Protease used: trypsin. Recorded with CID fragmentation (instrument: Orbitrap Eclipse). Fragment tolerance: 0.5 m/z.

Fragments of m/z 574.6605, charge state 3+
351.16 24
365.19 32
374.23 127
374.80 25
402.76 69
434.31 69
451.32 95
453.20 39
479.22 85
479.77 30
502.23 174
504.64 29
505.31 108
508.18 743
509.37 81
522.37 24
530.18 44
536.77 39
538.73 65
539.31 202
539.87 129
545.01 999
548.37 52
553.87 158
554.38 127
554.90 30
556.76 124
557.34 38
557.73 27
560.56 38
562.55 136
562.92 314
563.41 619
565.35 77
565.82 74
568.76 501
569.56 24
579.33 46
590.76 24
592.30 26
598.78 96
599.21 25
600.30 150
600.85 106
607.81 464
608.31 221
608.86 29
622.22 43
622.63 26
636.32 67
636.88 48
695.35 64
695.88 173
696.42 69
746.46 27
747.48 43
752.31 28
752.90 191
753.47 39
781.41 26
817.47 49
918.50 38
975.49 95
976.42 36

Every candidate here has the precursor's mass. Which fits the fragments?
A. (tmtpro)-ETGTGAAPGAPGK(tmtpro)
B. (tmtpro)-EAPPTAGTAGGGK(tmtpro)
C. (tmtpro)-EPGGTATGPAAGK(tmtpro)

(tmtpro)-EPGGTATGPAAGK(tmtpro), option C. Matched b and y ion counts: 5 for A, 8 for B and 13 for C.

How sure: 99%
Peak labels:
y6^2	402.76
y1	451.32
b8-H2O^2	479.22
y2	508.18
y2 isotope	509.37
y9^2	539.31
b10-H2O^2	563.41
precursor-H2O^3	568.76
y3	579.33
b11-H2O^2	598.78
b11^2	607.81
b5	746.46
y5	747.48
b6	817.47
b7	918.50
b8	975.49